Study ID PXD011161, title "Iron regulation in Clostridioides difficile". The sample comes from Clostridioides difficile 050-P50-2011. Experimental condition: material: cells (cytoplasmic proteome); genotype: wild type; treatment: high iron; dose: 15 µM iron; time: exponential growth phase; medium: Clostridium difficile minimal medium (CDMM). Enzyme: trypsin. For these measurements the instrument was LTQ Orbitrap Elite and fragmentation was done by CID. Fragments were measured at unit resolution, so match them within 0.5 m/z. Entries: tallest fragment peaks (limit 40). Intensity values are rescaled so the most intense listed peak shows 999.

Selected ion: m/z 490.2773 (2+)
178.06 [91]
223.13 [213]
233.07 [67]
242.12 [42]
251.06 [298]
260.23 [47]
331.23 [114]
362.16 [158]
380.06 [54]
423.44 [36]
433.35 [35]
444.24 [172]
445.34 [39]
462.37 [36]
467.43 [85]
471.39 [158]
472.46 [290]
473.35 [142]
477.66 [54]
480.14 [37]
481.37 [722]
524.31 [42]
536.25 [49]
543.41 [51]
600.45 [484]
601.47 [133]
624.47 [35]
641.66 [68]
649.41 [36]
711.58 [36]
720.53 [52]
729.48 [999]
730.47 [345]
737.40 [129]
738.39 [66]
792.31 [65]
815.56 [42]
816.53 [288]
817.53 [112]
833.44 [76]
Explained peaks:
mz,ion
223.13,a2
233.07,b2-H2O
242.12,y2-H2O
251.06,b2
260.23,y2
331.23,y3
362.16,b3-H2O
380.06,b3
444.24,y4
445.34,y4 13C
481.37,precursor-H2O(2+)
536.25,b5
543.41,y5
600.45,y6
601.47,y6 13C
649.41,b6
711.58,y7-H2O
729.48,y7
730.47,y7 13C
815.56,b8-H2O
816.53,y8
817.53,y8 13C
833.44,b8
Peptide: YSEGVLAIK
Estimated confidence: 99%
PTMs: none
Molecular formula: C45H74N10O14
Cleavages seen: 8 of 8
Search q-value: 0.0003